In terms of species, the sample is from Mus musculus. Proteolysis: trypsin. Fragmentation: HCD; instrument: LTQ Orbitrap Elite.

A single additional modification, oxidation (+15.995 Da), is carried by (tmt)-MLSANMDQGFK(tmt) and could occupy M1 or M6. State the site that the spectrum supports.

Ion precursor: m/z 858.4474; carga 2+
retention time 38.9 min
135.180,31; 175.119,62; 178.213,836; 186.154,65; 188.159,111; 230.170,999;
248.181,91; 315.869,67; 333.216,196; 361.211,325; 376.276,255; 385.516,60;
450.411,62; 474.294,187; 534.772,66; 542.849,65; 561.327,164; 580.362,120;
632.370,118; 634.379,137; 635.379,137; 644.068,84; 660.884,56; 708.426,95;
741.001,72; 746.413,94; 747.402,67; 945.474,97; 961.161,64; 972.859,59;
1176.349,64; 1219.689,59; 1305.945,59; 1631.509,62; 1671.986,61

Site assignment: M6 ((tmt)-MLSANM(ox)DQGFK(tmt)). b(1) at 361.211, b(2) at 474.294 and b(3) at 561.327: consistent with M6, not with M1.

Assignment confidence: near certain
Fragment matches:
| m/z | ion |
|---|---|
| 230.170 | cleaved tag |
| 333.216 | a(1) |
| 361.211 | b(1) |
| 376.276 | y(1) |
| 474.294 | b(2) |
| 561.327 | b(3) |
| 580.362 | y(3) |
| 632.370 | b(4) |
| 708.426 | y(4) |
| 746.413 | b(5) |